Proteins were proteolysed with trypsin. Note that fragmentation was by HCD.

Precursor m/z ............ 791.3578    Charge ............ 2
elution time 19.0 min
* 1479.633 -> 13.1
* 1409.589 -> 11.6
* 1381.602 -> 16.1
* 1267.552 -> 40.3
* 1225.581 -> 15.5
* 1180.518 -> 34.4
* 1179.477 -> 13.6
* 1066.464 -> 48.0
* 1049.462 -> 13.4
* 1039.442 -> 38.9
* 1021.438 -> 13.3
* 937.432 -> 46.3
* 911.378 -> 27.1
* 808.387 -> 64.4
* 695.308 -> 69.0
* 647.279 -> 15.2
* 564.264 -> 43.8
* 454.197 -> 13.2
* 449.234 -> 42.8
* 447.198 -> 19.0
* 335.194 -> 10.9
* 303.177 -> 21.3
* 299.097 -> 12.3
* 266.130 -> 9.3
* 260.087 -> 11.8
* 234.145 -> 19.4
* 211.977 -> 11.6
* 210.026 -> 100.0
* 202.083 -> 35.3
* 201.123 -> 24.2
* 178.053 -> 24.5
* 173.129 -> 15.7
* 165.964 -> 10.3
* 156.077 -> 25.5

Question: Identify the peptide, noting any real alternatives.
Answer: LSNSNEELMDNTSK
Chance of being right: 99%
Competing matches: nothing close

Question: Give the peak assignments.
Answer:
234.145 → y2
335.194 → y3
449.234 → y4
564.264 → y5
695.308 → y6
808.387 → y7
937.432 → y8
1066.464 → y9
1180.518 → y10
1267.552 → y11
1381.602 → y12
201.123 → b2
1049.462 → y9-17
173.129 → a2
202.083 → SN internal

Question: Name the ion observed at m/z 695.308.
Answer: m/z 695.308 is due to y6, that is, the last 6 residues (MDNTSK), charge 1+.

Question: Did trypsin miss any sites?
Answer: Missed cleavages: none.

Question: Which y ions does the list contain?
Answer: y2, y3, y4, y5, y6, y7, y8, y9, y10, y11 and y12.

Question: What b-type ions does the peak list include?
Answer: b2.